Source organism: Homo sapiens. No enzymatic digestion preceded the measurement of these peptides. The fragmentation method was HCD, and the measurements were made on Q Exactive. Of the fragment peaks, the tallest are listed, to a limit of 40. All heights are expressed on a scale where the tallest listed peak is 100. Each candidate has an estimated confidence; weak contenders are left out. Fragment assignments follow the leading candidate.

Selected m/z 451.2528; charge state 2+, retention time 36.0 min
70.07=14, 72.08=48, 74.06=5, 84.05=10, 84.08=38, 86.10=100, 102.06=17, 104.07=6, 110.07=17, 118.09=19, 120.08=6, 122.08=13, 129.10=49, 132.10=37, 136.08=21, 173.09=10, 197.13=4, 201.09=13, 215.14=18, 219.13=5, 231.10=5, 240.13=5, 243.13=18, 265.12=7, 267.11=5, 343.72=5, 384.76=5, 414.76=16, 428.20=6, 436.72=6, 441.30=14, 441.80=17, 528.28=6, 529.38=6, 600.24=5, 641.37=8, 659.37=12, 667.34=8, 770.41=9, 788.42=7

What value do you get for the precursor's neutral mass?
The value is 900.491 Da, the product of (m/z − 1.00728) and 2.

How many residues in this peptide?
7 residues.

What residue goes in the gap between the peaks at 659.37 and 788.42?
A residue mass of 129.04, that of glutamate (E), matches the observed gap of 129.05.

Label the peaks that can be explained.
mz,ion
132.10,y1 +I
659.37,y5
788.42,y6 +E
243.13,b2 +LE
528.28,b4 +RE
641.37,b5 +L
770.41,b6 +E
215.14,a2
84.05,imm(E-H2O)
86.10,imm(L/I)
102.06,imm(E)

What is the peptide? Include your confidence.
LERELEI, 85%

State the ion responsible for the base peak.
The signal at m/z 86.10 is annotated imm(L/I): the immonium ion of leucine or isoleucine.

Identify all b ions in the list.
b2, b4, b5 and b6.